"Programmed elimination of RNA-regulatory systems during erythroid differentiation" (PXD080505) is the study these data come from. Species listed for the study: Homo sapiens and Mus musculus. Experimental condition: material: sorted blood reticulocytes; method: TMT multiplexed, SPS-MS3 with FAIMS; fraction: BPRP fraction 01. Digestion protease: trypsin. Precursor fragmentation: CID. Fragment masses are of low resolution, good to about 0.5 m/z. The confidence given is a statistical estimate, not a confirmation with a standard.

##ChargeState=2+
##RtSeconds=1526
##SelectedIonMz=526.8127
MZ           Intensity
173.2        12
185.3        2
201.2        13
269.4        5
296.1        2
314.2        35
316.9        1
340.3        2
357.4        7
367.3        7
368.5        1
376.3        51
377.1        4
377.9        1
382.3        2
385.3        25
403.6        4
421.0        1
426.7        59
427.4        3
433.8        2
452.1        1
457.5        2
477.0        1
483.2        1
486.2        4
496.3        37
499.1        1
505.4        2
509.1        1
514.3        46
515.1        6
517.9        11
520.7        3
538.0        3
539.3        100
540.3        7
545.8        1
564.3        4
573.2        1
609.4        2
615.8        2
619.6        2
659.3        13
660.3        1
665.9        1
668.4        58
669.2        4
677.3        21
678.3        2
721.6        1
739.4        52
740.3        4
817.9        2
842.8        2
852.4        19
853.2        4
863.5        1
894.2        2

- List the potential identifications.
  SILAEYK[TMT6plex]
Certainty: confident
Not ruled out: nothing close

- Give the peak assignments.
  y2 = 539.3; y5 2+ = 426.7; y3 = 668.4; y4 = 739.4; y1 = 376.3; b5 = 514.3; b5-H2O = 496.3; b3 = 314.2; b4 = 385.3; b6 = 677.3; y5 = 852.4; b6-H2O = 659.3; b2 = 201.2; a2 = 173.2; precursor-H2O 2+ = 517.9; b4-H2O = 367.3; y2 isotope = 540.3; b5 isotope = 515.1; a5 = 486.2; y4 isotope = 740.3; y3 isotope = 669.2; b6 isotope = 678.3; b6-H2O isotope = 660.3

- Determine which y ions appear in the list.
  y1, y2, y3, y4 and y5.

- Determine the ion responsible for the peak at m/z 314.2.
  The signal at m/z 314.2 corresponds to b3, namely the first 3 residues (SIL), charge 1+.

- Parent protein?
  Developmentally-regulated GTP-binding protein 1 (DRG1, Q9Y295, Homo sapiens), residues 207 to 213; it is shared, with other genes numbering 1.

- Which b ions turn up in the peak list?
  b2, b3, b4, b5 and b6.